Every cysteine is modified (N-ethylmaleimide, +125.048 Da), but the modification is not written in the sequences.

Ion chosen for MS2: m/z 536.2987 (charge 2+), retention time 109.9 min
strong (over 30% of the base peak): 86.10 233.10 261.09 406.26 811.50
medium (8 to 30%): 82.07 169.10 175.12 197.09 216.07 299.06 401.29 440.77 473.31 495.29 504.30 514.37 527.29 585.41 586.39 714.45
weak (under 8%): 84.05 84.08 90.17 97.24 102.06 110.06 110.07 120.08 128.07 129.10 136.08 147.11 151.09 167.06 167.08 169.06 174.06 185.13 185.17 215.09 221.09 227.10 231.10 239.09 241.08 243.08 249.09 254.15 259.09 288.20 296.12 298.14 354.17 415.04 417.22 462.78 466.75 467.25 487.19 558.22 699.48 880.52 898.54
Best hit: [Delta:H(2)C(2)]-M[Oxidation]SPEAILLR [0.90]
Calculated monoisotopic mass: 1070.5794 Da
Mass error: +3.2 ppm
Explained intensity: 67%
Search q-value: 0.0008
Observed mass: 1070.583 Da
Labelled peaks:
175.12 → y1+
288.20 → y2+
401.29 → y3+
514.37 → y4+
585.41 → y5+
714.45 → y6+
811.50 → y7+
406.26 → y7++
898.54 → y8+
174.06 → b1+
261.09 → b2+
487.19 → b4+
558.22 → b5+
880.52 → y8-H2O+
440.77 → y8-H2O++
197.09 → b2-CH4SO+
243.08 → b2-H2O+
233.10 → a2+
504.30 → precursor-CH4SO++
527.29 → precursor-H2O++
185.13 → internal AI
227.10 → internal PE
298.14 → internal PEA
84.05 → imm(E-H2O)
86.10 → imm(L/I)
102.06 → imm(E)

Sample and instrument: The sample analysed here came from Drosophila melanogaster. Peptides were generated by digestion with trypsin. MS/MS on Q Exactive Plus, fragmentation by HCD.